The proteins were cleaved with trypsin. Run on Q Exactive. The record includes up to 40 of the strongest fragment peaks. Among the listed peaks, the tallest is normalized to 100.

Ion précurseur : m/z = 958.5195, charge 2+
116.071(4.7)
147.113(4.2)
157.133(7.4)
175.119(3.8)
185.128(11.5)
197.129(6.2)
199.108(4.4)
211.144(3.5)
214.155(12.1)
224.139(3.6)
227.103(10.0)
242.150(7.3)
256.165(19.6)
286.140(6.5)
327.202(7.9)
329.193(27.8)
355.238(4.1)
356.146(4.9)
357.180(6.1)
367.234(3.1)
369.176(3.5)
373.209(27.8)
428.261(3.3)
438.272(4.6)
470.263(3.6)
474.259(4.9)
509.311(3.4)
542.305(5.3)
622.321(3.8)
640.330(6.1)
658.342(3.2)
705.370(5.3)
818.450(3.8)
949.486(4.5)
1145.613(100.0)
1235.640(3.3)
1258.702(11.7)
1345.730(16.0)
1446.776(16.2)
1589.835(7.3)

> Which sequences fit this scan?
AIAAE[+14.0157]TSLPVMLYNVPGR - probable

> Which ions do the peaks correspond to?
175.119: y1, 329.193: y3, 428.261: y4, 542.305: y5, 705.370: y6, 818.450: y7, 949.486: y8, 1145.613: y10, 1258.702: y11, 1345.730: y12, 1446.776: y13, 1589.835: y14, 185.128: b2, 256.165: b3, 327.202: b4, 470.263: b5, 658.342: b7, 640.330: b7-H2O, 157.133: a2, 197.129: int PV, 211.144: int LP, 286.140: int AAE[+14.0157]